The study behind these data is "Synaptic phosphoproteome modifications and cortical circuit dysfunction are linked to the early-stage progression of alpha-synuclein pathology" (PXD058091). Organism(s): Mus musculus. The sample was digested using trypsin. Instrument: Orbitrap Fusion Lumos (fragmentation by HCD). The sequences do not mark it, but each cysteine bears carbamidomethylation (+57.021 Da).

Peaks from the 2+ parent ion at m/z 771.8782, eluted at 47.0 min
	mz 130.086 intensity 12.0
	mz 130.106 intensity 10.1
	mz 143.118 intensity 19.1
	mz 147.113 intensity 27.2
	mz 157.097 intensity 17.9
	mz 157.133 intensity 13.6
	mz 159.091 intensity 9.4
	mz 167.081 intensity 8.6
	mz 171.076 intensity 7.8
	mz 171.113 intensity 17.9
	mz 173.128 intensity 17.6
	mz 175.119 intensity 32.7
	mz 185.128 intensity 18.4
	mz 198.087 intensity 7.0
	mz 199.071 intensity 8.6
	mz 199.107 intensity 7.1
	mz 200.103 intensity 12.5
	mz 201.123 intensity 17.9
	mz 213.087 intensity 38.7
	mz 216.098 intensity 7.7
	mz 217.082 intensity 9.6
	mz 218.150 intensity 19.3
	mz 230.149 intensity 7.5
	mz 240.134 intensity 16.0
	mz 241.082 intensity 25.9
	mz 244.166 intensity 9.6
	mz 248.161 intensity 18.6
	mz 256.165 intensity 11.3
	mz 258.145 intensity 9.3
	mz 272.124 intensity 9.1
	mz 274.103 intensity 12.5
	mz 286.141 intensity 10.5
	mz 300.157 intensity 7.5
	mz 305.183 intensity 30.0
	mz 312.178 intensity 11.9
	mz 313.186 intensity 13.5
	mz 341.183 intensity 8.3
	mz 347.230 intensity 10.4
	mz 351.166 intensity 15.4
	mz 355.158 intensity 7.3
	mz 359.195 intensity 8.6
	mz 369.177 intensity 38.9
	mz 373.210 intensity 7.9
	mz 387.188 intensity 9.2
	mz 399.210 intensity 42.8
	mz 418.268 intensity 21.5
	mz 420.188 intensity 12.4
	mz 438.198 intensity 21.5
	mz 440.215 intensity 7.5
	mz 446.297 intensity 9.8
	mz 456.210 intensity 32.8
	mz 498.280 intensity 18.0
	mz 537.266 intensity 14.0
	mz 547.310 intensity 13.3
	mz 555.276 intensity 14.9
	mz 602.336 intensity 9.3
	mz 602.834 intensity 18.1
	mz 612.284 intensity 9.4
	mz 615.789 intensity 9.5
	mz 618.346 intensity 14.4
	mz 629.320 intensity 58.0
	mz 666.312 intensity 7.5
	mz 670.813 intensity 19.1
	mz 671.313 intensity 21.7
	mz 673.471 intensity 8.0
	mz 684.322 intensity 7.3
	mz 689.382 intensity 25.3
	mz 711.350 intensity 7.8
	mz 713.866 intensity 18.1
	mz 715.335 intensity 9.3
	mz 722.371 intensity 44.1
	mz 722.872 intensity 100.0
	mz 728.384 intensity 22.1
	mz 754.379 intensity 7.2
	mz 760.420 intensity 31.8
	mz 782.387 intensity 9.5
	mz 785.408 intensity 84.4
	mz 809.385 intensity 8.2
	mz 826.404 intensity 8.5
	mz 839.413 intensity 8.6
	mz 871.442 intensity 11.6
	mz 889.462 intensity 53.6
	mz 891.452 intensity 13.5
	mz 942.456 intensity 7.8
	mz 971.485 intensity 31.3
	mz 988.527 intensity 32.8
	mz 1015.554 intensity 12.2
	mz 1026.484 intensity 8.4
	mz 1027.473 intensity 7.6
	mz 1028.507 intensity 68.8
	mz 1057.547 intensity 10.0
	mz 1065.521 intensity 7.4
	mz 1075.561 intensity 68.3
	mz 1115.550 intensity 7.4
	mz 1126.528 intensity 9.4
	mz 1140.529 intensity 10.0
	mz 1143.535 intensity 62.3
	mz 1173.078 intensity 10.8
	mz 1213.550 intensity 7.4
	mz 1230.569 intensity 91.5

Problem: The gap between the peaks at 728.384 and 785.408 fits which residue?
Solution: Between the peaks lies a gap of 57.024, matching glycine (G), for which the residue mass is 57.021.

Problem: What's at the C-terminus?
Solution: R = arginine.

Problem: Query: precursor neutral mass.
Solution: By the relation M = (m/z − 1.00728) × 2, M is 1541.742 Da.

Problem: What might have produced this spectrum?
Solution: LAQSN(+0.98)GWGVMVSHR, high

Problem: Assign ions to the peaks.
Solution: 1230.57 y11, 785.41 y7, 1028.51 y9, 1143.54 y10, 629.32 y5, 399.21 y3, 175.12 y1, 971.49 y8, 728.38 y6, 671.31 y12-H2O++ isotope, 670.81 y12-H2O++, 185.13 b2, 498.28 y4, 157.13 a2, 313.19 b3, 312.18 y2, 615.79 y11++, 159.09 immonium W, 1126.53 b11-H2O, 715.34 y13++, 1027.47 b10-H2O